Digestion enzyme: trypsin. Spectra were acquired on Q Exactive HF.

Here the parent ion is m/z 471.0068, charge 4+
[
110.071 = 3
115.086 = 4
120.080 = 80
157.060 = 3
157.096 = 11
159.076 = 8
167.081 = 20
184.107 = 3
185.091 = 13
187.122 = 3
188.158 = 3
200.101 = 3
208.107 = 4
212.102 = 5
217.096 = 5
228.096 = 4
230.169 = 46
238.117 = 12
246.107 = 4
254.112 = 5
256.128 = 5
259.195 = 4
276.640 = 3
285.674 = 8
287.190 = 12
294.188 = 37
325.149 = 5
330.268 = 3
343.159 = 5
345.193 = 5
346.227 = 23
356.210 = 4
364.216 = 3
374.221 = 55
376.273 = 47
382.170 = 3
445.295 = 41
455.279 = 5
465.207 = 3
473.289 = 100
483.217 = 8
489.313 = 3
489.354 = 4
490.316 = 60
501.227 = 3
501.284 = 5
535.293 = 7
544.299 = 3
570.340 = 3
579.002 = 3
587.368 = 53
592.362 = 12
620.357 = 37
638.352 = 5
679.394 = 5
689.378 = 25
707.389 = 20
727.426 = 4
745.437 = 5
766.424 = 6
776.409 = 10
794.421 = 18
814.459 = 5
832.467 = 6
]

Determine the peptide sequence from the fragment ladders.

The precursor at m/z 471.0068, charge 4+, has a neutral mass of 1879.998 Da.

y series read C-terminus first; origin at water plus a proton (19.018):
y1 376.273: +357.255 = K(+229.16)
y2 490.316: +114.043 = N
y3 587.368: +97.052 = P
y5 745.437: +158.069 = a gap (could be A + S, or G + T, in either order)
y6 832.467: +87.030 = S
MH+ minus the last y ion: 1048.54 = a gap that this step does not resolve

In the b series, reading runs from the N-terminus and begins at a proton (1.007):
b1 287.190: +286.183 = G with the terminal +229.16
b2 374.221: +87.031 = S
b3 473.289: +99.068 = V
b4 620.357: +147.068 = F
b5 707.389: +87.032 = S
b6 794.421: +87.032 = S

The complement of y 832.467 lies 255.12 from b 794.421: a gap that this step does not resolve

Reading, N- to C-terminus: (tmt)-GSVFSS[gap 255.12]S[gap 158.069]PNK(tmt) (unresolved stretches are given as masses).

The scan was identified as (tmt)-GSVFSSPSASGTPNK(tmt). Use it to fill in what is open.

The gap of 255.12 is PSA, calculated 255.122.
The gap of 158.069 is GT, calculated 158.069.
Total: 1880.005 Da calculated, 1879.998 Da from the precursor.

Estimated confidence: near certain, 99%
Fragment annotation: 120.080 F immonium, 157.096 int(SP-CO), 159.076 int(SA), 167.081 int(SP-H2O), 184.107 int(PN-CO), 185.091 int(SP), 212.102 int(PN), 228.096 int(SAS-H2O), 230.169 tag ion, 238.117 int(PSA-H2O), 246.107 int(SAS), 256.128 int(PSA), 259.195 a1, 285.674 y3-NH3^2+, 287.190 b1, 294.188 y3^2+, 343.159 int(SPSA), 346.227 a2, 356.210 b2-H2O, 364.216 y5-H2O^2+, 374.221 b2, 376.273 y1, 445.295 a3, 455.279 b3-H2O, 473.289 b3, 490.316 y2, 501.227 int(PSASGT), 535.293 y9-H2O^2+, 544.299 y9^2+, 570.340 y3-NH3, 587.368 y3, 592.362 a4, 620.357 b4, 679.394 a5, 689.378 b5-H2O, 707.389 b5, 727.426 y5-H2O, 745.437 y5, 766.424 a6, 776.409 b6-H2O, 794.421 b6, 814.459 y6-H2O, 832.467 y6